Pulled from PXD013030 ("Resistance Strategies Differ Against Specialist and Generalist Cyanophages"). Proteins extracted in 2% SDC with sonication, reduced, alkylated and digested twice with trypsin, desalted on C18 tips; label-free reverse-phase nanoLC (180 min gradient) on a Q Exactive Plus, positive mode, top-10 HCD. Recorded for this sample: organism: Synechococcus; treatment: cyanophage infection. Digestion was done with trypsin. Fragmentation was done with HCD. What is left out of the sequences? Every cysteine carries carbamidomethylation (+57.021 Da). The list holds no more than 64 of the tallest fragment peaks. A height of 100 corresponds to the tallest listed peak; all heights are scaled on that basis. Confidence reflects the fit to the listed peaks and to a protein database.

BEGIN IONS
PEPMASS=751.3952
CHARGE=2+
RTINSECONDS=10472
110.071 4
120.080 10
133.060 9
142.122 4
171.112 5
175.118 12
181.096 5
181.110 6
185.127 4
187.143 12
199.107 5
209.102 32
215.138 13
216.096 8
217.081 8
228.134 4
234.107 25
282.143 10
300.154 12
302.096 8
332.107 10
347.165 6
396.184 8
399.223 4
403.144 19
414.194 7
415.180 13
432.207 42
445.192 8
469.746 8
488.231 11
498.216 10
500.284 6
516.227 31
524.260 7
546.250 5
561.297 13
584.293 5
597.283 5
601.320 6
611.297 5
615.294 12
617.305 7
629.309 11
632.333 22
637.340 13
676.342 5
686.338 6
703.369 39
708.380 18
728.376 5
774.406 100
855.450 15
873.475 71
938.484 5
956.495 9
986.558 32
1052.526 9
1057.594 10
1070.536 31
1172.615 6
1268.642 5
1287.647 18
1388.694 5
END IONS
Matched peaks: 175.118 = y1; 347.165 = y3; 561.297 = y5; 632.333 = y6; 703.369 = y7; 774.406 = y8; 873.475 = y9; 986.558 = y10; 1057.594 = y11; 1172.615 = y12; 1287.647 = y13; 1388.694 = y14; 215.138 = b2; 445.192 = b4; 516.227 = b5; 629.309 = b6; 728.376 = b7; 686.338 = y7-NH3; 498.216 = b5-H2O; 611.297 = b6-H2O; 187.143 = a2; 488.231 = a5; 601.320 = a6; 171.112 = internal-VA; 185.127 = internal-AL; 217.081 = internal-TD; 300.154 = internal-DAL; 302.096 = internal-DDA; 332.107 = internal-TDD; 399.223 = internal-DALV; 403.144 = internal-TDDA; 415.180 = internal-DDAL
Candidates, best first: {"ITDDALVAAATLGDR": "high, 99%"}
Mods: none
Calculated monoisotopic mass: 1500.7784 Da
Precursor error: -1.7 ppm
Explained intensity: 61%
Measured neutral mass: 1500.776 Da
Order taken from the database: T11-L12, G13-D14